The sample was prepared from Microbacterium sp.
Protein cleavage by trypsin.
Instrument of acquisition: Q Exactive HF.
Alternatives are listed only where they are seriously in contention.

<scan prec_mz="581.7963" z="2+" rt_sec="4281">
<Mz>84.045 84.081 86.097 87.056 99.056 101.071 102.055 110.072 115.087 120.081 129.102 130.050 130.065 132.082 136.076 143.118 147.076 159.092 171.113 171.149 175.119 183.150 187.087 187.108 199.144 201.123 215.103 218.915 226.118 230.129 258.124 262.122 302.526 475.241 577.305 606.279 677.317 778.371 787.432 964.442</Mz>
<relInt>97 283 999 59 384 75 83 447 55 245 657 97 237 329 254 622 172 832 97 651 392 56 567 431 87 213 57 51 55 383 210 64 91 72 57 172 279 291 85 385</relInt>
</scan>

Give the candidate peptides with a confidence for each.
VVWTAMGGWR
P(correct): 0.99

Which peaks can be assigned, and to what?
immonium W at 159.092, a2 at 171.149, y1 at 175.119, b2 at 199.144, y4 at 475.241, y5 at 606.279, y6 at 677.317, y7 at 778.371, y8 at 964.442

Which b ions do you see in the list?
b2.